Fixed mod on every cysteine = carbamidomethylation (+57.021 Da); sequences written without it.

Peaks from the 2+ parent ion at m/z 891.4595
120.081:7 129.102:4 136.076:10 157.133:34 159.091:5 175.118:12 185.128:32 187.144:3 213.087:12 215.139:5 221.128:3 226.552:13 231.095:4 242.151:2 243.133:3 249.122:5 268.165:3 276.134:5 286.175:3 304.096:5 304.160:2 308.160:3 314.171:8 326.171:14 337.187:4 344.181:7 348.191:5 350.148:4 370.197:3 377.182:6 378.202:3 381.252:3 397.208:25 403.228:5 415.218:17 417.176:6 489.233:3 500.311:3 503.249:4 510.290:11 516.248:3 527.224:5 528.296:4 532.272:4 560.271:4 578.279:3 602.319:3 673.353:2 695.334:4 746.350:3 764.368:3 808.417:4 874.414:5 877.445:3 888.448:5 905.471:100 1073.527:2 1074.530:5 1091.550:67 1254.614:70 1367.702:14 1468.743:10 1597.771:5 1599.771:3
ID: AIETLYWPLYEVER
Reliability: high
PTMs: none
Calculated monoisotopic mass: 1780.9036 Da
Precursor mass error: +0.5 ppm
Intensity explained: 81%
Taxon: Fervidobacterium pennivorans
Observed mass: 1780.904 Da
Peak assignments:
120.081 7 ?
129.102 4 ?
136.076 10 imm Y
157.133 34 a2+
159.091 5 imm W
175.118 12 y1+
185.128 32 b2+
187.144 3 int. TL-CO
213.087 12 int. ET-H2O
215.139 5 int. TL
221.128 3 ?
226.552 13 ?
231.095 4 int. ET
242.151 2 ?
243.133 3 int. IE
249.122 5 ?
268.165 3 ?
276.134 5 ?
286.175 3 a3+
304.096 5 ?
304.160 2 y2+
308.160 3 ?
314.171 8 b3+
326.171 14 int. IET-H2O
337.187 4 ?
344.181 7 int. IET
348.191 5 ?
350.148 4 int. YW
370.197 3 ?
377.182 6 ?
378.202 3 int. TLY
381.252 3 ?
397.208 25 b4-H2O+
403.228 5 y3+
415.218 17 b4+
417.176 6 ?
489.233 3 ?
500.311 3 ?
503.249 4 int. PLYE
510.290 11 b5-H2O+
516.248 3 ?
527.224 5 ?
528.296 4 ?
532.272 4 y4+
560.271 4 ?
578.279 3 ?
602.319 3 int. PLYEV
673.353 2 b6-H2O+
695.334 4 y5+
746.350 3 ?
764.368 3 ?
808.417 4 y6+
874.414 5 ?
877.445 3 b7+
888.448 5 y7-NH3+
905.471 100 y7+
1073.527 2 ?
1074.530 5 y8-NH3+
1091.550 67 y8+
1254.614 70 y9+
1367.702 14 y10+
1468.743 10 y11+
1597.771 5 ?
1599.771 3 ?

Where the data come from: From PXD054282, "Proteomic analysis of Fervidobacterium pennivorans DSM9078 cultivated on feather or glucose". Sample organism: Fervidobacterium pennivorans DSM 9078. The sample: strain: DSM 9078; genome: CP003260. The digest was prepared with trypsin. Instrument for these spectra: Orbitrap Exploris 480.